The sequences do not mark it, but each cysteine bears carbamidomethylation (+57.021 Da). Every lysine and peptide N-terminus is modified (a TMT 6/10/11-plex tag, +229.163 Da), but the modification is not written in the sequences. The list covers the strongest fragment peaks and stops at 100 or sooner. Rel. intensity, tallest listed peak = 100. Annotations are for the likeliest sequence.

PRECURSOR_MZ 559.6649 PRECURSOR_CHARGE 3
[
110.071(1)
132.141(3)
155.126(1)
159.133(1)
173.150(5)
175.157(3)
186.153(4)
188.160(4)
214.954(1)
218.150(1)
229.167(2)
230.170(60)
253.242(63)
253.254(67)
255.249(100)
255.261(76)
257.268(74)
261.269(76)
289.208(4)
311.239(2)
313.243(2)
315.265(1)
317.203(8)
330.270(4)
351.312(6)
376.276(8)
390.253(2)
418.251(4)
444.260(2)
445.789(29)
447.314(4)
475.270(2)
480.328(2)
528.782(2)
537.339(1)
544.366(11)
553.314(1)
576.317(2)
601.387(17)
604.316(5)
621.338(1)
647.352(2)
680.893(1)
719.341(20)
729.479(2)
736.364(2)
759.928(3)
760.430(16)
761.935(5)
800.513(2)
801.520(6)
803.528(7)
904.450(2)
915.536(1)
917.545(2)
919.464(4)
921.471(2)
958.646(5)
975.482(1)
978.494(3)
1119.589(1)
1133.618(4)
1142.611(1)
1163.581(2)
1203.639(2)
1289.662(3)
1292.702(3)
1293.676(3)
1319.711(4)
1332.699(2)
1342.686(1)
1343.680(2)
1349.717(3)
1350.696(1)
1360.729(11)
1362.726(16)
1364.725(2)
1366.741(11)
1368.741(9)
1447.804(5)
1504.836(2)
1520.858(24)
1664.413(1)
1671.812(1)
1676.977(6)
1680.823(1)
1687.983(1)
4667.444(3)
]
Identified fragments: {"230.170": "whole tag", "289.208": "a1", "317.203": "b1", "376.276": "y1", "390.253": "a2", "418.251": "b2", "447.314": "y2", "475.270": "b3", "537.339": "y6²⁺", "544.366": "y3", "576.317": "a4", "601.387": "y4", "604.316": "b4", "680.893": "y9²⁺", "719.341": "b5", "958.646": "y5", "1133.618": "b7", "1676.977": "parent"}
Peptide call: STGEDKGPAK
P(correct): 90%
Precursor mass error: +0.9 ppm
Matched intensity: 19%
Bonds covered: 9 of 9
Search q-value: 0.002
Taxon: Mytilus galloprovincialis
Peptide ends: one end was not made by the enzyme
Stretches of unproven order: none

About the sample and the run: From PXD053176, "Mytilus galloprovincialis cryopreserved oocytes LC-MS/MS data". The origin of the sample is Mytilus galloprovincialis. The sample: material: oocytes; multiplexed conditions: seawater control, DMSO 1.5 M, ethylene glycol 1.5 M, each cryoprotectant with flash freezing or monitored slow freezing; fraction: 4. Protein cleavage by trypsin. Instrument of acquisition: LTQ Orbitrap Elite.